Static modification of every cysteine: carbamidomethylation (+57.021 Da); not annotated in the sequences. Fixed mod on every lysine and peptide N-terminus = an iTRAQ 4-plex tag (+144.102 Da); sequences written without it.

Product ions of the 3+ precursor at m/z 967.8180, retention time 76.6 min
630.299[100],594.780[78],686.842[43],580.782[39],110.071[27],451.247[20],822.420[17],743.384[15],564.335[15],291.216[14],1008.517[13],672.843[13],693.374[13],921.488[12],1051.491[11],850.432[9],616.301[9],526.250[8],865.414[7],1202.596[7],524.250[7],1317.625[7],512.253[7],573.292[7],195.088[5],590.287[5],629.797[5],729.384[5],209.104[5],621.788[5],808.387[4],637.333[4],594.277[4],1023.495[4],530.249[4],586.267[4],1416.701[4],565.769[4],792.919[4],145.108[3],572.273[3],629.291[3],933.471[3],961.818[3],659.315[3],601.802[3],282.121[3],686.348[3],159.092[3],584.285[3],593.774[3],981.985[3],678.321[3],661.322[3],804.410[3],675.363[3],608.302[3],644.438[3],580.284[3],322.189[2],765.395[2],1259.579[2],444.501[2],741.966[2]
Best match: RCEAFGWHAIIVDGHSVEELCK
Confidence in the match: 99%
Precursor mass error: +0.6 ppm | Matched intensity: 80% | Backbone bonds with an ion: 19 of 21 | Organism: Homo sapiens | Neutral mass: 2900.432 Da
Matched peaks: {"110.071": "H immonium", "145.108": "cleaved tag", "159.092": "W immonium", "195.088": "internal GH", "209.104": "internal HA", "282.121": "internal GHS", "291.216": "y1", "322.189": "internal HAI", "451.247": "y2", "526.250": "b7^2+", "564.335": "y3", "572.273": "b3-18", "573.292": "y8^2+", "586.267": "b8-17^2+", "590.287": "b3", "594.780": "b8^2+", "601.802": "y9^2+", "621.788": "b9-17^2+", "630.299": "b9^2+", "659.315": "y10^2+", "661.322": "b4", "675.363": "y4-18", "678.321": "b10-17^2+", "686.842": "b10^2+", "693.374": "y4", "743.384": "b11^2+", "765.395": "y12^2+", "792.919": "b12^2+", "804.410": "y5-18", "808.387": "b5", "822.420": "y5", "850.432": "b13^2+", "865.414": "b6", "921.488": "y6", "961.818": "precursor-18^3+", "981.985": "b16-18^2+", "1008.517": "y7", "1023.495": "a7", "1051.491": "b7", "1202.596": "y9", "1259.579": "b9", "1317.625": "y10", "1416.701": "y11"}

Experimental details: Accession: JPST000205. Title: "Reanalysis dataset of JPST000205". Organism of origin: Homo sapiens. Sample conditions: strain: HCT116; material: cells; health: colorectal cancer; itraq mix: metastatic clone (116, 117) vs non-metastatic parent clone (114, 115). Proteolytic enzyme: trypsin. Acquisition was done on LTQ Orbitrap Velos.